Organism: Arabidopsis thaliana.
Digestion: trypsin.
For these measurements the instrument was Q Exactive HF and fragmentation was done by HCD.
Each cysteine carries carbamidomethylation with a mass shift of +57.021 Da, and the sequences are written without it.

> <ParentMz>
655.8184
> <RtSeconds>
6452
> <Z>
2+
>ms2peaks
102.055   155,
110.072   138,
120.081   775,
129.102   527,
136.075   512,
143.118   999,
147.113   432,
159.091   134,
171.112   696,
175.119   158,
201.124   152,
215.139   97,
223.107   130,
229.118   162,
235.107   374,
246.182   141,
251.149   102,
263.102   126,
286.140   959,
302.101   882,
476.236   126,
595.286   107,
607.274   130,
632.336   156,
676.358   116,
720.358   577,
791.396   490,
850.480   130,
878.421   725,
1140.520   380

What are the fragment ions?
{"147.113": "y1", "246.182": "y2", "476.236": "y4", "607.274": "y5", "720.358": "y6", "791.396": "y7", "878.421": "y8", "1140.520": "y10", "171.112": "b2", "286.140": "b3", "129.102": "y1-H2O", "143.118": "a2", "201.124": "LD-CO internal", "229.118": "LD internal", "235.107": "FS internal", "263.102": "DF internal", "120.081": "Imm-F"}

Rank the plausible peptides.
* GLDFSALMDDVK (high)